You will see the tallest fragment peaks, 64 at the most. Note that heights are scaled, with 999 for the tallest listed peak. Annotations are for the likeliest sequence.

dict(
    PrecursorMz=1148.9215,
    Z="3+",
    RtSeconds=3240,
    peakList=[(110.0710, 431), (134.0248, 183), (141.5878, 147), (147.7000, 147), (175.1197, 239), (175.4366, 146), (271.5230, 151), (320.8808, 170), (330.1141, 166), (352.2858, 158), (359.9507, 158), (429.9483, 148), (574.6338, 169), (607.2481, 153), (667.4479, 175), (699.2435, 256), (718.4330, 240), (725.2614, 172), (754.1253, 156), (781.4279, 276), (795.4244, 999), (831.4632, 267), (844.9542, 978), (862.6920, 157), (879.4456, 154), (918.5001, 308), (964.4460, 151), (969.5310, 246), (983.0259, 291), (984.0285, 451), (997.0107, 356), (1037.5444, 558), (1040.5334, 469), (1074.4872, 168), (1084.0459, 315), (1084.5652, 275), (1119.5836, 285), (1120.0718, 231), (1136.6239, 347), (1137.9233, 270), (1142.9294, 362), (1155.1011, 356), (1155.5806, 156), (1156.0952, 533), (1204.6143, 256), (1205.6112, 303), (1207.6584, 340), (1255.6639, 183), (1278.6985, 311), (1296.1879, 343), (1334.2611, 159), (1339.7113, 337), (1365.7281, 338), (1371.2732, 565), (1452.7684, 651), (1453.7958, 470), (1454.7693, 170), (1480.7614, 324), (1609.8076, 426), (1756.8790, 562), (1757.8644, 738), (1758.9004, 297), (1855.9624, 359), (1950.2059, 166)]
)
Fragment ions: 175.12: y1 +R | 718.43: y6 | 1037.54: y9 +TSM | 1136.62: y10 +V | 1207.66: y11 +A | 1278.70: y12 +A | 1365.73: y13 +S | 1480.76: y14 +D | 1609.81: y15 +E | 1756.88: y16 +F | 1855.96: y17 +V | 997.01: y18++ +H | 1339.71: b13 | 1452.77: b14 +L | 795.42: b15++ +H | 844.95: b16++ +V | 918.50: b17++ +F | 983.03: b18++ +E | 1040.53: b19++ +D | 1084.05: b20++ +S | 1155.10: b22++ +AA | 1204.61: b23++ +V | 831.46: y7-H2O | 1119.58: y10-NH3 | 1142.93: prec-H2O+++ | 110.07: H immonium
Sequence: GSRPSAEGLLLEELHVFEDSAAVTSMQISSKR
Estimated confidence: 0.90
Calculated monoisotopic mass: 3443.7355 Da
Error: +2.1 ppm
Explained intensity: 54%
Protein: Semaphorin-3B (SEMA3B, Q13214)
Position in protein: 466-497
Order taken from the database: G1-E13, T24-M26, Q27-K31

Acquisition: The biological source of the sample is Homo sapiens. Peptides were generated by digestion with trypsin. Fragmentation type: HCD.